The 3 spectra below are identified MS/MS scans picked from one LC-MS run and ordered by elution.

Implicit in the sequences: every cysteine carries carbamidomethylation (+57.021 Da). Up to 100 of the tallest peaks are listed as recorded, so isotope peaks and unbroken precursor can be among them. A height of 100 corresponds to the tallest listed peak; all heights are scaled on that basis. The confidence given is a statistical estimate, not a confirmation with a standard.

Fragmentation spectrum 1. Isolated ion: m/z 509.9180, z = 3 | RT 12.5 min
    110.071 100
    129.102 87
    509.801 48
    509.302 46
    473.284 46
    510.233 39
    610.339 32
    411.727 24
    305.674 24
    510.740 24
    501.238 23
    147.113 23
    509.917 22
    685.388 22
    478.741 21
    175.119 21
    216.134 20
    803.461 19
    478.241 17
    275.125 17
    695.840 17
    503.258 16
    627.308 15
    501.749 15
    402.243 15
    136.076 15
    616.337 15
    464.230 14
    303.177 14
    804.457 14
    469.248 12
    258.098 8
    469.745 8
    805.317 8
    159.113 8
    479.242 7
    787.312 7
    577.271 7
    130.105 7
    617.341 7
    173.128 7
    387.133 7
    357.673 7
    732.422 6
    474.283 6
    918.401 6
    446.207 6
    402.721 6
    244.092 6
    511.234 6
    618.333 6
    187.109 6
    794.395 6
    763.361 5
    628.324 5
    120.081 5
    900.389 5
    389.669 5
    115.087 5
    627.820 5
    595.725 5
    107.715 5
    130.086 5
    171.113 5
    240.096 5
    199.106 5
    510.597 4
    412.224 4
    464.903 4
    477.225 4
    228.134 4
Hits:
#1 HHNEAESLHAVQR 0.99
Modifications: none
Calculated mass: 1526.7338 Da
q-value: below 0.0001
Identified fragments: imm. H at 110.071; y1 at 175.119; b2 at 275.125; y2 at 303.177; y5^2+ at 305.674; y3 at 402.243; y12^3+ at 464.230; y4 at 473.284; y4 isotope at 474.283; precursor^3+ at 509.917; y5 at 610.339; y11^2+ at 627.308; y12^2+ at 695.840; b7-H2O at 787.312; b7 at 805.317; b8-H2O at 900.389; b8 at 918.401

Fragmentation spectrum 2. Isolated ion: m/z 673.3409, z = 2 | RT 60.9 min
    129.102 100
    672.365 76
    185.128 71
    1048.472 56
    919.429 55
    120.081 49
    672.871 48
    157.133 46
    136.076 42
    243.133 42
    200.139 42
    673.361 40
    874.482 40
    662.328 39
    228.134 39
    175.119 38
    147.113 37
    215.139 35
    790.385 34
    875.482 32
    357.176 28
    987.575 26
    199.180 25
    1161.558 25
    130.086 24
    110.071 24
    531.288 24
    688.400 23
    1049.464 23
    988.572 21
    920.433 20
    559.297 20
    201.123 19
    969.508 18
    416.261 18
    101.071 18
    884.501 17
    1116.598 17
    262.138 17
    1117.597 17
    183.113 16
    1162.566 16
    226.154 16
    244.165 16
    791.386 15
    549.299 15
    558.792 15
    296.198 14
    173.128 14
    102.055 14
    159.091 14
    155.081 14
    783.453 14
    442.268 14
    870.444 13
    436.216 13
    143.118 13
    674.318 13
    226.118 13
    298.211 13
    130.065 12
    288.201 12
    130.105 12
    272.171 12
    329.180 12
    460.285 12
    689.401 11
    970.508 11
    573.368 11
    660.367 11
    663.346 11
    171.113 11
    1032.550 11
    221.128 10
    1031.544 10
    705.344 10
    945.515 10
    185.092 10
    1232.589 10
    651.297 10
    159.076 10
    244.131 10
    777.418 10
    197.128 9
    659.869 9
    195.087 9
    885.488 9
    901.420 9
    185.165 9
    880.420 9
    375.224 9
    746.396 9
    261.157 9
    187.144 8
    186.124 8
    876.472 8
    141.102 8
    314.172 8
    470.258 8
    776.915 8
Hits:
#1 LALEEQMDQLR 0.99
Modifications: none
Calculated mass: 1344.6708 Da
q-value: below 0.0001
Identified fragments: imm. Q at 101.071; imm. E at 102.055; a2 at 157.133; y1 at 175.119; b2 at 185.128; y2 at 288.201; b3 at 298.211; internal ALE at 314.172; internal DQL at 357.176; y3 at 416.261; y4 at 531.288; y5 at 662.328; y6 at 790.385; y6 isotope at 791.386; y7-H2O at 901.420; y7 at 919.429; y7 isotope at 920.433; y8 at 1048.472; y9 at 1161.558; y9 isotope at 1162.566; y10 at 1232.589

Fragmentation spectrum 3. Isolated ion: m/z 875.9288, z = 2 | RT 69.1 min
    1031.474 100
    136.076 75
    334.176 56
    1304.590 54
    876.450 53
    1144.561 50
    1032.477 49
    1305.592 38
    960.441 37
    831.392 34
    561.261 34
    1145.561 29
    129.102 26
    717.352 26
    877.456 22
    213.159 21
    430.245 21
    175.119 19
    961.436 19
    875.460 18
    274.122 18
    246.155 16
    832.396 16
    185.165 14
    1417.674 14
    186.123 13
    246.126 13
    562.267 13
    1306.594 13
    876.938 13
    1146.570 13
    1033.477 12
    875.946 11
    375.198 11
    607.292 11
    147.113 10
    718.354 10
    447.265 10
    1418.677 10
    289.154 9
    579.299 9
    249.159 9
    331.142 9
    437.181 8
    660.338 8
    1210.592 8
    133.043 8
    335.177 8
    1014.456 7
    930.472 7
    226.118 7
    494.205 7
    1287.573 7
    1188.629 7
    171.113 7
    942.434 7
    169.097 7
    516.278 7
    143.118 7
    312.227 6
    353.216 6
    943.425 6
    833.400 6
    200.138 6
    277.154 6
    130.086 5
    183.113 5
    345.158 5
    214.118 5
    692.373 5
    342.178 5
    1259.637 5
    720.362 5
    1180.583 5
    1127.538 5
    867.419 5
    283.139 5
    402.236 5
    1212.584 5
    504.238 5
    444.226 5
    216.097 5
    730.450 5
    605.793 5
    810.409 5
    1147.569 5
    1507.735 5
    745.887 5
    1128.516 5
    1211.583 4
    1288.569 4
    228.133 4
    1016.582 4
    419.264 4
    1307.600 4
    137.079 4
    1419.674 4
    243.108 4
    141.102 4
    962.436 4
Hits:
#1 GLYLCIAENGVGEEAR 0.99
Modifications: only the fixed ones
Calculated mass: 1749.8356 Da
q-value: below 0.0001
Organism: Nasonia vitripennis
Identified fragments: imm. C(cam) at 133.043; imm. Y at 136.076; imm. Y isotope at 137.079; a2 at 143.118; b2 at 171.113; y1 at 175.119; internal GVG at 214.118; internal LC-CO at 246.126; y2 at 246.155; internal LY-CO at 249.159; internal LC at 274.122; internal LY at 277.154; b3 at 334.176; b3 isotope at 335.177; internal CIA at 345.158; y3 at 375.198; a4 at 419.264; b4 at 447.265; y4 at 504.238; y5 at 561.261; y5 isotope at 562.267; a5 at 579.299; b5 at 607.292; y6 at 660.338; y7 at 717.352; y7 isotope at 718.354; y8 at 831.392; y8 isotope at 832.396; y8 2nd isotope at 833.400; precursor-NH3^2+ at 867.419; y9-H2O at 942.434; y9 at 960.441; y9 isotope at 961.436; y9 2nd isotope at 962.436; y10-NH3 at 1014.456; y10 at 1031.474; y10 isotope at 1032.477; y10 2nd isotope at 1033.477; y11-NH3 at 1127.538; y11 at 1144.561; y11 isotope at 1145.561; y11 2nd isotope at 1146.570; y11 3rd isotope at 1147.569; y12-NH3 at 1287.573; y12-NH3 isotope at 1288.569; y12 at 1304.590; y12 isotope at 1305.592; y12 2nd isotope at 1306.594; y12 3rd isotope at 1307.600; y13 at 1417.674; y13 isotope at 1418.677; y13 2nd isotope at 1419.674

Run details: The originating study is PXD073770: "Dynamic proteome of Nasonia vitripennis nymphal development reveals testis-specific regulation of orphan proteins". The material is from Nasonia vitripennis. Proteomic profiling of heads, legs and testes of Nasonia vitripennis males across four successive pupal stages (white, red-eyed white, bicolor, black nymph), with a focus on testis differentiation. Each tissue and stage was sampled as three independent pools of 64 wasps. enzyme=trypsin. Source instrument: Q Exactive HF.